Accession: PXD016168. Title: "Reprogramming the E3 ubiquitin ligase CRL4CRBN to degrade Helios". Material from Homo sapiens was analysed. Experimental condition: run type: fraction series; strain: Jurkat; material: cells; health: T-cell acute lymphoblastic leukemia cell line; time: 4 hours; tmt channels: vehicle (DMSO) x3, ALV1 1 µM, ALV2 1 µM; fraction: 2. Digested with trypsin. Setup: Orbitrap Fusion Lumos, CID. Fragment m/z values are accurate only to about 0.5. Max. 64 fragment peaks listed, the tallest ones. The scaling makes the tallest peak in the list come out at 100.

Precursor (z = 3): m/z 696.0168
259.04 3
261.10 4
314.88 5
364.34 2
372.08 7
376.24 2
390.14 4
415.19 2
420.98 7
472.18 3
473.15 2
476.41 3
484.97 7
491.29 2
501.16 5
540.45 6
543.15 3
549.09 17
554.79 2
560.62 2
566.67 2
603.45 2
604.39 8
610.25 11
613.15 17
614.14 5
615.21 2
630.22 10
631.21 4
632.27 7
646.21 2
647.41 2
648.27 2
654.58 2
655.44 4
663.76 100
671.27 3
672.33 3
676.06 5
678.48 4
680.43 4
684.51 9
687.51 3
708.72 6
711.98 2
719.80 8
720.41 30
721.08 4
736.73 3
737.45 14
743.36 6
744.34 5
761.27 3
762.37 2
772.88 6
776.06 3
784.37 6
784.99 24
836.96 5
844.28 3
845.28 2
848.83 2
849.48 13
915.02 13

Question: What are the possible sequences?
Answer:
* EEMEEITQQQLVHDK(+229.16), probability 99%

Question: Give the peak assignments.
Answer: [(259.04, "b2"), (376.24, "y1"), (390.14, "b3"), (491.29, "y2"), (549.09, "y7^2"), (610.25, "y13^3 or y3-H2O"), (613.15, "y8^2"), (630.22, "b5-H2O"), (631.21, "b5-H2O M+1"), (648.27, "b5"), (663.76, "y9^2"), (720.41, "y10^2"), (761.27, "b6")]